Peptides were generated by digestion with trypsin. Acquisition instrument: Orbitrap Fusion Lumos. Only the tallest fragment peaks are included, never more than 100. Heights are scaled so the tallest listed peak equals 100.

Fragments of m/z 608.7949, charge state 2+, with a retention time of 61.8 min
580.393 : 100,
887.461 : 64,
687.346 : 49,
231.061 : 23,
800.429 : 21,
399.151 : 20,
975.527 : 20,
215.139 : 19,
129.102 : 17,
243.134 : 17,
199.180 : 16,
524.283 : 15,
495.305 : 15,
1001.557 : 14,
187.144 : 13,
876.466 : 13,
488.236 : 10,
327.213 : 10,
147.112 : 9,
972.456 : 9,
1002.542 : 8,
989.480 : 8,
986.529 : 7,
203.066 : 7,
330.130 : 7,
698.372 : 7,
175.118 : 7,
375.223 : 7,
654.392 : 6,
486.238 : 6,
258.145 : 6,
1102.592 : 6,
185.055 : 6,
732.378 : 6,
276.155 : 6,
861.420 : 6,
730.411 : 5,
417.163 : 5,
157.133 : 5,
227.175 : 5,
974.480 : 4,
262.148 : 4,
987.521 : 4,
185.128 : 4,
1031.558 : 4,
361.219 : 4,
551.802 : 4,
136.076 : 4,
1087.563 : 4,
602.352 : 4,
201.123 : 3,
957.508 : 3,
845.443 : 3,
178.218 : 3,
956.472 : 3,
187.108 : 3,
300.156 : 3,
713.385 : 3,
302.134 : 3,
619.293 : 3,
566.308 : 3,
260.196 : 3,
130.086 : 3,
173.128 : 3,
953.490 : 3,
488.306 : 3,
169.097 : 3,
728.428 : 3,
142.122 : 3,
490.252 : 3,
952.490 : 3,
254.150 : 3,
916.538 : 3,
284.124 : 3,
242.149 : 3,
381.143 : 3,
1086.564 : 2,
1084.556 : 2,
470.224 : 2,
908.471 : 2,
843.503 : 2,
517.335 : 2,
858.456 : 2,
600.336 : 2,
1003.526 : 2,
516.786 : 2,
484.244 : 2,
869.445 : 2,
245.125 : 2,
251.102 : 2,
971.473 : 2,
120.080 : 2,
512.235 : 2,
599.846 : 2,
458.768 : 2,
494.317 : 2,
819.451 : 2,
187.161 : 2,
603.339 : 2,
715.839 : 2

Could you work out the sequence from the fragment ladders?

Precursor neutral mass is 1215.575 Da (m/z 608.7949, charge state 2+).

The y ions, taken from the C-terminus, build up from water plus a proton (19.018):
y1 175.118: +156.100 = R
y2 262.148: +87.030 = S
y3 361.219: +99.071 = V
y4 524.283: +163.064 = Y
y5 687.346: +163.063 = Y
y6 800.429: +113.083 = L/I
y7 887.461: +87.032 = S
y8 986.529: +99.068 = V
How far from the last y ion to MH+? 230.05 = tentatively D + D

The b-ion series, read from the N-terminus, with a start of 1.007 (one proton):
b2 231.061: +230.054 = tentatively D + D
b3 330.130: +99.069 = V
b4 417.163: +87.033 = S

Partial sequence: <gap 230.054>VSLYYVSR. Mass does not tell L from I, so L stands for either.

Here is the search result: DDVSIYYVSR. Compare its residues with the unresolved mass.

230.054 = DD (calculated 230.054)
Peptide mass: 1215.577 Da (calculated).

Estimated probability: 0.99
Labelled peaks: 136.076 [imm(Y)] | 175.118 [y1] | 203.066 [a2] | 231.061 [b2] | 245.125 [y2-NH3] | 262.148 [y2] | 302.134 [a3] | 330.130 [b3] | 361.219 [y3] | 399.151 [b4-H2O] | 417.163 [b4] | 512.235 [b5-H2O] | 524.283 [y4] | 687.346 [y5] | 800.429 [y6] | 869.445 [y7-H2O] | 887.461 [y7] | 986.529 [y8]